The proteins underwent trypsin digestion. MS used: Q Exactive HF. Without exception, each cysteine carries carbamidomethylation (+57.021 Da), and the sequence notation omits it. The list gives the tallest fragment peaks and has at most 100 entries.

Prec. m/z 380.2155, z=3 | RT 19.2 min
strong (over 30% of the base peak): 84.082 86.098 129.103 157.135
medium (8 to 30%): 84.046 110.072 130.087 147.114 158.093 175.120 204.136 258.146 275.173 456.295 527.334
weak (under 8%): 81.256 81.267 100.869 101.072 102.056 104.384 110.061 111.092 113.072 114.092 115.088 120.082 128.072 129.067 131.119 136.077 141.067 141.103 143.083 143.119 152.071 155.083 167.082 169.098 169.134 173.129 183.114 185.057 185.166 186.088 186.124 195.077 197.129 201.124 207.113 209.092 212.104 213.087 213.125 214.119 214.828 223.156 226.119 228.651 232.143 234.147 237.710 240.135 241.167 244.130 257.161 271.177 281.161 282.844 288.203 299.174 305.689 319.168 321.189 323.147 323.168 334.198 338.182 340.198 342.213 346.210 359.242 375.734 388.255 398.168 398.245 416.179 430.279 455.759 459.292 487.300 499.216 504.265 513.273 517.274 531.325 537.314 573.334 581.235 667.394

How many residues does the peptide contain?
11 residues long.

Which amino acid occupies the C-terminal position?
The residue is arginine (R).

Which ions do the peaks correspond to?
ion	m/z
y1	175.12
y4²⁺	257.16
y5²⁺	305.69
y6	667.39
y6²⁺	334.20
y10²⁺	513.27
y1-NH3	158.09
y10-H2O²⁺	504.27
internal-GGP	212.10
imm E-H2O	84.05
imm L/I	86.10
imm Q	101.07
imm E	102.06

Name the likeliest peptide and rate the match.
  LEATGGPIPQR	high

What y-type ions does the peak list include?
y1, y4, y5, y6 and y10.

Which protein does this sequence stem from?
Centrosome-associated protein CEP250 (CEP250, Q9BV73), residues 77 to 87.